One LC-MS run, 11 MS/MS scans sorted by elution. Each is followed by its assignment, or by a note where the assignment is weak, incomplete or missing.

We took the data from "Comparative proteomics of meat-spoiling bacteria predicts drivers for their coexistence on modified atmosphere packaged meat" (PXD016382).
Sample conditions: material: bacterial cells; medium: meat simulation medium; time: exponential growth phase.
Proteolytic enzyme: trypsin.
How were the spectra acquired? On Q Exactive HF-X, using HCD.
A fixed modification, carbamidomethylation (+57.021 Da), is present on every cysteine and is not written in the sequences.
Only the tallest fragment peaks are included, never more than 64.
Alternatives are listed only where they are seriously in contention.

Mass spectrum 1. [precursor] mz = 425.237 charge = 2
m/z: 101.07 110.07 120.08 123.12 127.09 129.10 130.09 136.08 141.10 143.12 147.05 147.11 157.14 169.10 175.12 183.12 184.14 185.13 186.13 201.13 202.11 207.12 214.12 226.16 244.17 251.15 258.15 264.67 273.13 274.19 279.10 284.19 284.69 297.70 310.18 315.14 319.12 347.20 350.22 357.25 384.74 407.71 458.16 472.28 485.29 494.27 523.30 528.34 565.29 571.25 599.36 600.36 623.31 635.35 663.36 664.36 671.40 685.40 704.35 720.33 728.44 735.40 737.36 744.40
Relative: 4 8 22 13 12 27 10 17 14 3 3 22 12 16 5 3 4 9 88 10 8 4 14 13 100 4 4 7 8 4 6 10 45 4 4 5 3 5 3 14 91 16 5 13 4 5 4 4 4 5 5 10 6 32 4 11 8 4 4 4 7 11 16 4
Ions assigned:
y1 +K: 147.11
y2 +P: 244.17
y3 +I: 357.25
y4 +D: 472.28
y5 +Y: 635.35
b2 +NV: 214.12
y1-H2O: 129.10
y1-NH3: 130.09
y2-H2O: 226.16
a2: 186.13
immonium Y: 136.08
Best match: NVYDIPK selected as M+1
ID confidence: 0.99
Lower-ranked matches: nothing close
Calculated mass: 847.4440 Da; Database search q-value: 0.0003

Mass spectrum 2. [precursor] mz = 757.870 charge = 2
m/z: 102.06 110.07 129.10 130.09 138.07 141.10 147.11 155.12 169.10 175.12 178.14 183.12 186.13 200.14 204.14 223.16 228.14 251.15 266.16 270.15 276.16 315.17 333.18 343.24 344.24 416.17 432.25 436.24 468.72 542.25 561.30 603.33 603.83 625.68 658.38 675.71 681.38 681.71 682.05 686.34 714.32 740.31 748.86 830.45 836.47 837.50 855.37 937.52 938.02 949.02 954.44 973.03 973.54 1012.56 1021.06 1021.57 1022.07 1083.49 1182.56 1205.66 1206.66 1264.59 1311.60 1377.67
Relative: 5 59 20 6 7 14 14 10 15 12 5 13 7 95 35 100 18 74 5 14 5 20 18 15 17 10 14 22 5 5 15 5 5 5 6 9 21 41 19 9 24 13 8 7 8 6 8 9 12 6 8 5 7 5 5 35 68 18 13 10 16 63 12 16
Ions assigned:
y1 +K: 147.11
y2 +G: 204.14
y3 +E: 333.18
y4 +V: 432.25
y5 +E: 561.30
y12: 1264.59
y13 +I: 1377.67
b2 +HI: 251.15
b8: 855.37
b9 +V: 954.44
b10 +E: 1083.49
b10 2+: 542.25
b11 +V: 1182.56
b12 +E: 1311.60
y1-H2O: 129.10
y1-NH3: 130.09
y2-H2O: 186.13
y3-H2O: 315.17
b9-H2O 2+: 468.72
a2: 223.16
p-H2O 2+: 748.86
internal T(-h2o)V-CO: 155.12
internal T(-h2o)V: 183.12
immonium E: 102.06
immonium H: 110.07
Best match: HIGEDGYT(-h2o)VEVEGK
ID confidence: 0.35
Lower-ranked matches: HIGED(-h2o)GYTVEVEGK (0.35); HIGE(-h2o)DGYTVEVEGK (0.15)
The site of the modification is ambiguous.
Species: Carnobacterium divergens

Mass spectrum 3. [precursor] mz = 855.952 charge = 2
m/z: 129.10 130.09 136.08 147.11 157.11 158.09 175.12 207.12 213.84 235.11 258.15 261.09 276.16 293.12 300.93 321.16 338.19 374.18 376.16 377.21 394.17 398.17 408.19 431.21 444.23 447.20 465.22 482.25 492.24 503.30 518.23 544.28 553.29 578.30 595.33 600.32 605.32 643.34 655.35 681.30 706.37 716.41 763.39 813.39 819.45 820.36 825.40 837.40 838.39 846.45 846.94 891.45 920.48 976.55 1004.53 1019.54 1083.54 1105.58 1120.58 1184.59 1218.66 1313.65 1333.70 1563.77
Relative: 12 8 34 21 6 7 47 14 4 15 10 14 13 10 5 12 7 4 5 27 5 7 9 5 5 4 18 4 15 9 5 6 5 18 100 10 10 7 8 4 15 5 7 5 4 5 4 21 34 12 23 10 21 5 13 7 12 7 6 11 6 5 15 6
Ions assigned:
y1 +K: 147.11
y2 +E: 276.16
y3 +T: 377.21
y4 +D: 492.24
y5 +L: 605.32
y6 +T: 706.37
b4: 444.23
b6 +GV: 600.32
b7 +Y: 763.39
b8 +Q: 891.45
b9 +I: 1004.53
b10 +T: 1105.58
b10 2+: 553.29
b11 +L: 1218.66
b12 +D: 1333.70
y1-H2O: 129.10
y1-NH3: 130.09
y2-H2O: 258.15
b10-H2O 2+: 544.28
p-H2O 2+: 846.45
p-NH3 2+: 846.94
immonium Y: 136.08
Best match: RASEGVYQITLDTEK selected as M+1
ID confidence: 0.99
Lower-ranked matches: nothing close
Calculated mass: 1708.8632 Da; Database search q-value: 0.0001; Species: Carnobacterium divergens

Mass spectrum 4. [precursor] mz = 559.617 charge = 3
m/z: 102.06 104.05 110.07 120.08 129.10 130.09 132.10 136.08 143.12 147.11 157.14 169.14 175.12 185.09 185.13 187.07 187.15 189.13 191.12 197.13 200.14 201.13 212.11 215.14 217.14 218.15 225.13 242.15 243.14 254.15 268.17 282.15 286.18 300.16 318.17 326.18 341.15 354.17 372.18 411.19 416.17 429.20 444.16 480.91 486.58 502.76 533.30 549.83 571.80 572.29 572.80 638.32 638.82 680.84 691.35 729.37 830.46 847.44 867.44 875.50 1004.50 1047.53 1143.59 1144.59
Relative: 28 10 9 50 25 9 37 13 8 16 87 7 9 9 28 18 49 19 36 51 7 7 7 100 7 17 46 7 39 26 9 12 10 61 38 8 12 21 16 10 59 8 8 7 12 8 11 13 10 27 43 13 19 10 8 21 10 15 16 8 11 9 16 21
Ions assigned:
y1 +R: 175.12
y8: 867.44
y9 +H: 1004.50
y12 2+ +NEL: 680.84
y13 2+ +P: 729.37
y13 3+: 486.58
a2: 191.12
immonium E: 102.06
immonium H: 110.07
immonium F: 120.08
Best match: AFPNELHSNSSFAVR selected as M+1
ID confidence: 0.65
Lower-ranked matches: nothing close

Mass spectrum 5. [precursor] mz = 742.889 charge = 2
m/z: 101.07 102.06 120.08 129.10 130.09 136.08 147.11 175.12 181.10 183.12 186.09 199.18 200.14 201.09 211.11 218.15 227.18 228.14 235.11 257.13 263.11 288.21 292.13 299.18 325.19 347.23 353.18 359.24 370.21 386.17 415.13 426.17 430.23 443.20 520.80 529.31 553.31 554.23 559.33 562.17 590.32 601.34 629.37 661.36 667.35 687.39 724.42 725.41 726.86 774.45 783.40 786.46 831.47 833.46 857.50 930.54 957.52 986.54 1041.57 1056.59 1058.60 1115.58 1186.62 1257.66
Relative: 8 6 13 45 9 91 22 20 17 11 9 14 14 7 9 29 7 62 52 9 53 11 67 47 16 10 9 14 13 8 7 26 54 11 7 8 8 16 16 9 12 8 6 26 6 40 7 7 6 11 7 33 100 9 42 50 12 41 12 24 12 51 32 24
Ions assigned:
y1 +K: 147.11
y3 +TV: 347.23
y5 +NE: 590.32
y6 +A: 661.36
y7 +L: 774.45
y8 +G: 831.47
y9 +V: 930.54
y10 +Q: 1058.60
b2 +DF: 263.11
b3 +Y: 426.17
b4 +Q: 554.23
y1-H2O: 129.10
y1-NH3: 130.09
y10-NH3: 1041.57
y10-H2O 2+: 520.80
a2: 235.11
internal LAN: 299.18
immonium Q: 101.07
immonium E: 102.06
immonium F: 120.08
immonium Y: 136.08
Best match: DFYQVGLANETVK selected as M+1
ID confidence: 0.99
Lower-ranked matches: nothing close
Calculated mass: 1482.7355 Da; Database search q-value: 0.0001; Species: Carnobacterium divergens

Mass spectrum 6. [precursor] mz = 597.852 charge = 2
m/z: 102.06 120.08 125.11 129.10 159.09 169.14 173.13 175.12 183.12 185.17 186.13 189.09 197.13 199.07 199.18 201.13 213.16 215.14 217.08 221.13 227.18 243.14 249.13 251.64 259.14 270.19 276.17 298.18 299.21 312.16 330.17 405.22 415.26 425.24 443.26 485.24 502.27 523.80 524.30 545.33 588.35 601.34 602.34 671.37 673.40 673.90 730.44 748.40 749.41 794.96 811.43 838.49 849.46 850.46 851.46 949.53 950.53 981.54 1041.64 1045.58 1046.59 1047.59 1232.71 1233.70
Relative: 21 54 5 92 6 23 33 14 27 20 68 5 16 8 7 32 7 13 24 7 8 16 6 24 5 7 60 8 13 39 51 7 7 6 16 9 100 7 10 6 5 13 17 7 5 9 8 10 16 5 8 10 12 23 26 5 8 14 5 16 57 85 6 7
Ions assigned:
y7: 811.43
y9 +GI: 981.54
b2 +VL: 213.16
b3 +G: 270.19
b10: 1047.59
y1-H2O: 129.10
a2: 185.17
p-H2O 2+: 588.35
immonium E: 102.06
Best match: VLGITLESAYK selected as M+1
ID confidence: 0.35
Lower-ranked matches: nothing close

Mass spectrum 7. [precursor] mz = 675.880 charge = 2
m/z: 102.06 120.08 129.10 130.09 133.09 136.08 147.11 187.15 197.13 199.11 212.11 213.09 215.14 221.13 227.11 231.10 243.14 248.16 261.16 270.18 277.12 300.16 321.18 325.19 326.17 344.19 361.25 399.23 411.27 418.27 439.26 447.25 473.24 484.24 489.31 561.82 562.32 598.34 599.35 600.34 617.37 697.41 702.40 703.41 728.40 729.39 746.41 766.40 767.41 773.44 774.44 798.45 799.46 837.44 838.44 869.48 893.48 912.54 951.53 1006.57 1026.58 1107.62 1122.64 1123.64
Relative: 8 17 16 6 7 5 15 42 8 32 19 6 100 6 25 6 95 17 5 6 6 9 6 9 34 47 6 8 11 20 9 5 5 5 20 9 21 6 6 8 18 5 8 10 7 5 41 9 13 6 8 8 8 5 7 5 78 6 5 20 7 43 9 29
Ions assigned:
y1 +K: 147.11
y2 +T: 248.16
y3 +L: 361.25
y4 +G: 418.27
y5 +A: 489.31
y6 +Q: 617.37
y7 +E: 746.41
y8 +F: 893.48
y8 2+: 447.25
y9 +L: 1006.57
y10 +T: 1107.62
b2 +LE: 243.14
b3 +T: 344.19
y1-H2O: 129.10
y1-NH3: 130.09
y6-NH3: 600.34
y7-H2O: 728.40
y7-NH3: 729.39
b3-H2O: 326.17
b4-H2O: 439.26
a2: 215.14
internal ET-H2O: 213.09
internal ET: 231.10
internal LF: 261.16
internal FE: 277.12
immonium E: 102.06
immonium F: 120.08
Best match: LETLFEQAGLTK selected as M+1
ID confidence: 0.99
Lower-ranked matches: nothing close
Calculated mass: 1348.7238 Da; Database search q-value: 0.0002

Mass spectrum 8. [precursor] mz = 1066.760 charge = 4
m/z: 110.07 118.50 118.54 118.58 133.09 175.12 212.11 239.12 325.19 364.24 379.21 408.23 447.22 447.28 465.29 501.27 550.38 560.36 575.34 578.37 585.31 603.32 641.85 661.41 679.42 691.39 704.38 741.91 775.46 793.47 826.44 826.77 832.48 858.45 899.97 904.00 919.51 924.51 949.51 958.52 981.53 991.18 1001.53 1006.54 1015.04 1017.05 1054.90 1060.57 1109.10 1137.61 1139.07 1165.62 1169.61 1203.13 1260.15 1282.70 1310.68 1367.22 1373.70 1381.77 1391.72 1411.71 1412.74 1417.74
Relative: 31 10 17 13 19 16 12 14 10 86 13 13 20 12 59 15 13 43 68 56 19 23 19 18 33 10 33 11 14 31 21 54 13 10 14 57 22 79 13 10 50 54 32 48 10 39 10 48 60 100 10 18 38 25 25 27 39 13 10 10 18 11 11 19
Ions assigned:
y9: 1001.53
y9 2+: 501.27
Best match: LDEEIKASMDEIDEATSVEEPEKDEQETAPVDELTEAK selected as M+1
ID confidence: 0.20
Lower-ranked matches: MFTDASETEDYAVRAGSTGGVYM(ox)VPAFVGLGAPHWDTDAR (0.10)
The fragments do not clearly separate these candidates.

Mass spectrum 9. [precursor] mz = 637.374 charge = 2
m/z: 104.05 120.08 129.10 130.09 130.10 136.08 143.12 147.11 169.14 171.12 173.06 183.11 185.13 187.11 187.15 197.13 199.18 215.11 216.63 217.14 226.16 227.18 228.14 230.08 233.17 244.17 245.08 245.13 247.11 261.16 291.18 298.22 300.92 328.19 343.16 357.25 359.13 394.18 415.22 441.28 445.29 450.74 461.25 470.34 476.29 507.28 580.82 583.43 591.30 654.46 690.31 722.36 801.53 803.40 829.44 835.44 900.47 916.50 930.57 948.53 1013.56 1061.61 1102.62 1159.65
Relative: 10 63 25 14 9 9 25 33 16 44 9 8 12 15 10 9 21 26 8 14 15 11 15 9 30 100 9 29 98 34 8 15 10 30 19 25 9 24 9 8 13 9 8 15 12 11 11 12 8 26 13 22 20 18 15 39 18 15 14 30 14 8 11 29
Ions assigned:
y1 +K: 147.11
y2 +P: 244.17
y3 +L: 357.25
y4 +L: 470.34
y5 +I: 583.43
y6 +A: 654.46
y7 +F: 801.53
y8 +E: 930.57
y10 +GD: 1102.62
y11 +G: 1159.65
b2 +LG: 171.12
b3 +G: 228.14
b4 +D: 343.16
b7 +EFA: 690.31
b8 +I: 803.40
b9 +L: 916.50
y1-H2O: 129.10
y1-NH3: 130.09
y2-H2O: 226.16
a2: 143.12
internal GGD: 230.08
internal AIL: 298.22
internal GGDE: 359.13
internal FAIL: 445.29
internal EFAI: 461.25
immonium F: 120.08
Best match: LGGDEFAILLPK selected as M+1
ID confidence: 0.99
Lower-ranked matches: nothing close
Calculated mass: 1271.7125 Da; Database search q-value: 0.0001

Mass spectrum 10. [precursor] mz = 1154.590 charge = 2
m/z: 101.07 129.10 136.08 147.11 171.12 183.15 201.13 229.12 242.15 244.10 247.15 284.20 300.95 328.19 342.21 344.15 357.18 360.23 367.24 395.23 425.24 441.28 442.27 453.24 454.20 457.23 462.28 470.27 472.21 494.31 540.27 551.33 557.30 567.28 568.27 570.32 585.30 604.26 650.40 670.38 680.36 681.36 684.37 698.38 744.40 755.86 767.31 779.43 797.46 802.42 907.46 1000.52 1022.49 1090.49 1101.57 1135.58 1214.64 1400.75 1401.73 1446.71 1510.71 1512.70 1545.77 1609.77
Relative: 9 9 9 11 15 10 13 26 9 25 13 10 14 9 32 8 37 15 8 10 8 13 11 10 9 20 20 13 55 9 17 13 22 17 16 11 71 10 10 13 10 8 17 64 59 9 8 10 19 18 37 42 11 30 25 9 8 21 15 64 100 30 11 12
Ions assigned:
y1 +K: 147.11
y7: 744.40
y8 +Y: 907.46
y9 +D: 1022.49
y10 +L: 1135.58
y13 +PMM(ox): 1510.71
y13 2+: 755.86
y14 +V: 1609.77
b2 +DL: 229.12
b3 +Q: 357.18
b4 +D: 472.21
b5 +L: 585.30
b6 +L: 698.38
b7 +V: 797.46
y1-H2O: 129.10
y13-CH4SO: 1446.71
b4-H2O: 454.20
b5-H2O: 567.28
b5-NH3: 568.27
b6-H2O: 680.36
b6-NH3: 681.36
b13-H2O: 1545.77
a2: 201.13
a5: 557.30
a6: 670.38
internal LQ: 242.15
internal QD: 244.10
internal DLL: 342.21
internal DLLV: 441.28
internal LQDL: 470.27
internal PMM(ox)LD: 604.26
immonium Q: 101.07
immonium Y: 136.08
Best match: DLQDLLVPMM(ox)LDYPNSDAIK selected as M+1
ID confidence: 0.60
Lower-ranked matches: DLQDLLVPM(ox)MLDYPNSDAIK selected as M+1 (0.35)
The site of the modification is ambiguous.
Species: Carnobacterium divergens

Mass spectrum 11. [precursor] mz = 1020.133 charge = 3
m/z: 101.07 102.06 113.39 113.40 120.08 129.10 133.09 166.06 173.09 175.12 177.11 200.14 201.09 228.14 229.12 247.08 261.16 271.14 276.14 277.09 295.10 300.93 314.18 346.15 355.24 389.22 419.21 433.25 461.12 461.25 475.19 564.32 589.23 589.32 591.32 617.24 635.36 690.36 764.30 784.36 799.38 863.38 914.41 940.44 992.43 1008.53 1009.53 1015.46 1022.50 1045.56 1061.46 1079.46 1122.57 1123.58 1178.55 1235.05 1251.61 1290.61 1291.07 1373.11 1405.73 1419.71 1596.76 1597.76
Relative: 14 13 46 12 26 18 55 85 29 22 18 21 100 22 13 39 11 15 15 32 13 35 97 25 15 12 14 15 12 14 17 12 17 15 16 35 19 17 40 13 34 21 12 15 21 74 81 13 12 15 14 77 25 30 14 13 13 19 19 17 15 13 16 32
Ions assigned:
y1 +M(ox): 166.06
y2 +E: 295.10
y5 +HNA: 617.24
y7 +VF: 863.38
y8 +E: 992.43
y9 +S: 1079.46
y21 2+: 1235.05
b2 +AE: 201.09
b3 +L: 314.18
b4 +F: 461.25
b6 +QT: 690.36
b16 2+: 940.44
y2-H2O: 277.09
y7-CH4SO: 799.38
y9-CH4SO: 1015.46
y9-H2O: 1061.46
a2: 173.09
a4: 433.25
internal LFQ: 389.22
internal DDDD: 461.12
immonium Q: 101.07
immonium E: 102.06
immonium F: 120.08
Best match: AELFQTMLDKLEDDDDVSEVFHNAEM(ox) selected as M+1
ID confidence: 0.99
Lower-ranked matches: nothing close
Calculated mass: 3056.3267 Da; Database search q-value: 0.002